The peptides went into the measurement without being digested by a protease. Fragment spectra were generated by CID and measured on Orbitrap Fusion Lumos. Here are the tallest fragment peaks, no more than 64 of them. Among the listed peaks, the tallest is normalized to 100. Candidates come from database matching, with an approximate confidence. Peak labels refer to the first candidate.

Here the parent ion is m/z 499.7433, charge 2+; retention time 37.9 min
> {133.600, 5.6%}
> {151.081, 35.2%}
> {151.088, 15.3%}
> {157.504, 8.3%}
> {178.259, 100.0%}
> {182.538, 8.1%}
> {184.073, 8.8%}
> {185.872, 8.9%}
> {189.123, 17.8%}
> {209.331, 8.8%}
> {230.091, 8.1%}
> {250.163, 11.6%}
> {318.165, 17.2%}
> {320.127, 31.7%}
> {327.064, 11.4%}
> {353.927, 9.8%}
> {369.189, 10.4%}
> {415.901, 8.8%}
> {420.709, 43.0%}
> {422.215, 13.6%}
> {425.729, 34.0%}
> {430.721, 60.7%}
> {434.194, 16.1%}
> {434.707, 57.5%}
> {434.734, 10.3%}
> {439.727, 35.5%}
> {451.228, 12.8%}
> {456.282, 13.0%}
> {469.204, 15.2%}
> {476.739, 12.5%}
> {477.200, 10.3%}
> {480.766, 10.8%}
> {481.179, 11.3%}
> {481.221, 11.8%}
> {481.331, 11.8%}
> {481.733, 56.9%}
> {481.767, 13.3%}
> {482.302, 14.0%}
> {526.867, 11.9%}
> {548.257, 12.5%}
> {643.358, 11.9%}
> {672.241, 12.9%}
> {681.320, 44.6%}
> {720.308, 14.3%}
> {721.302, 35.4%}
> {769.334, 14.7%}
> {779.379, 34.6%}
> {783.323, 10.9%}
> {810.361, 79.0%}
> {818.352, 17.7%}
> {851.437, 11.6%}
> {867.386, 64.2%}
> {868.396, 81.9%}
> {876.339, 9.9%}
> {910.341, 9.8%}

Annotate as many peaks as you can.
189.12 [y2 +GL]; 318.17 [y3 +E]; 548.26 [y5 +TE]; 451.23 [b4]; 681.32 [b6 +TE]; 810.36 [b7 +E]; 867.39 [b8 +G]; 434.19 [b8 2+]

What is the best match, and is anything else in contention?
HAIETEEGL
Confidence: 90%

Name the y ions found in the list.
y2, y3 and y5.

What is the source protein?
Protein Jade-1 (JADE1, Q6IE81), residues 188 to 196 (other genes whose proteins hold it: 1).